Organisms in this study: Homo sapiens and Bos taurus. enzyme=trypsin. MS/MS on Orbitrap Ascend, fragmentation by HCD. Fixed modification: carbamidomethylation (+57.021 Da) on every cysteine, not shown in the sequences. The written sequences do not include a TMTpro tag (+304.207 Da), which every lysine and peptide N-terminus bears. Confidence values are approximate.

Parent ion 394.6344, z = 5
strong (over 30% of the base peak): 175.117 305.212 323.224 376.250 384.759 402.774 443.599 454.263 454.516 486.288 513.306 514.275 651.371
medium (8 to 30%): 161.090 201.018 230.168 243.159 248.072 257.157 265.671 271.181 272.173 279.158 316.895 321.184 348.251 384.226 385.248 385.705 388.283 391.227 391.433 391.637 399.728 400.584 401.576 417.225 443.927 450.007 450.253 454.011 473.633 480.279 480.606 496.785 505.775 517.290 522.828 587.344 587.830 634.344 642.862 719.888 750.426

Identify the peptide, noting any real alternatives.
- AHQEKPERPLR (prob. 0.99)

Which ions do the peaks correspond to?
175.117 (y_1 +R), 385.248 (y_3 +PL), 271.181 (y_4^2 +R), 384.226 (y_6^2 +PE), 400.584 (y_7^3 +K), 443.599 (y_8^3 +E), 486.288 (y_9^3 +Q), 376.250 (b_1 +A), 513.306 (b_2 +H), 257.157 (b_2^2), 321.184 (b_3^2 +Q), 385.705 (b_4^2 +E), 401.576 (b_5^3 +K), 750.426 (y_6-NH3), 348.251 (a_1), 391.227 (prec-NH3^5), 305.212 (tag ion)